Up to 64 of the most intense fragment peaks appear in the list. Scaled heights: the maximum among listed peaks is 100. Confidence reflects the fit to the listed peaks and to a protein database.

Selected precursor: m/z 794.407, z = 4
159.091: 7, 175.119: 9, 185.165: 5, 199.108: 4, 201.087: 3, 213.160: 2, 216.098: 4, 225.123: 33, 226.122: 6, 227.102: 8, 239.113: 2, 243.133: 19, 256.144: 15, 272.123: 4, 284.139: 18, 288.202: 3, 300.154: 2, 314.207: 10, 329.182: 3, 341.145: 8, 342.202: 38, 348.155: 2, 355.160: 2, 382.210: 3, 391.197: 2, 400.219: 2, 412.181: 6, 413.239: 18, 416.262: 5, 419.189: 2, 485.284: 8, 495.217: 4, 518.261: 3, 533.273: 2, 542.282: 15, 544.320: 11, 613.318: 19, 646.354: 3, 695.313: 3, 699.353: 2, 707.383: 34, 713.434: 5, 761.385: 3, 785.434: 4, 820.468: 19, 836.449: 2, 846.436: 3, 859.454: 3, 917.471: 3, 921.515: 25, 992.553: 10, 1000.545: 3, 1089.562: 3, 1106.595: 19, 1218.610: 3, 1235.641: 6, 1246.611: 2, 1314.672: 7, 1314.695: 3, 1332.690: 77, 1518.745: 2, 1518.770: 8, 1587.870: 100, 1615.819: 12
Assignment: (+42.01)-SLVAEAFVSQIAATEPWPENATLYQQLR (near certain)
Modified residues: acetylation on the N-terminus
Formula: C144H220N36O45
Calculated mass: 3173.6033 Da
Bonds covered: 19 of 27
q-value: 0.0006
Order taken from the database: S1-L2, F7-V8, S9-E15
Peak assignments: 175.119 [y1], 288.202 [y2], 416.262 [y3], 544.320 [y4], 707.383 [y5], 820.468 [y6], 921.515 [y7], 992.553 [y8], 1106.595 [y9], 1235.641 [y10], 1332.690 [y11], 1518.770 [y12], 1615.819 [y13], 243.133 [b2], 342.202 [b3], 413.239 [b4], 542.282 [b5], 613.318 [b6], 859.454 [b8], 1089.562 [y9-NH3], 1218.610 [y10-NH3], 1314.672 [y11-H2O], 225.123 [b2-H2O], 314.207 [a3], 185.165 [int. LV-CO], 199.108 [int. EP-CO], 201.087 [int. AE], 213.160 [int. LV], 216.098 [int. SQ], 227.102 [int. EP], 256.144 [int. PW-CO], 272.123 [int. AEA], 284.139 [int. PW], 300.154 [int. VAE], 329.182 [int. SQI], 341.145 [int. PEN], 348.155 [int. EAF], 400.219 [int. SQIA], 412.181 [int. PENA], 419.189 [int. AEAF], 533.273 [int. LYQQ], 695.313 [int. PWPENA], 159.091 [imm W]

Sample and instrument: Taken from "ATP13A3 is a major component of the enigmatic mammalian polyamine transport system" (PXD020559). The biological source of the sample is Cricetulus griseus. The sample: strain: CHO cells; material: cells; extract: membrane fraction. Proteins were digested with trypsin. MS instrument: Q Exactive HF. Where isotope peaks gave a fragment's charge, it was converted to its singly charged m/z.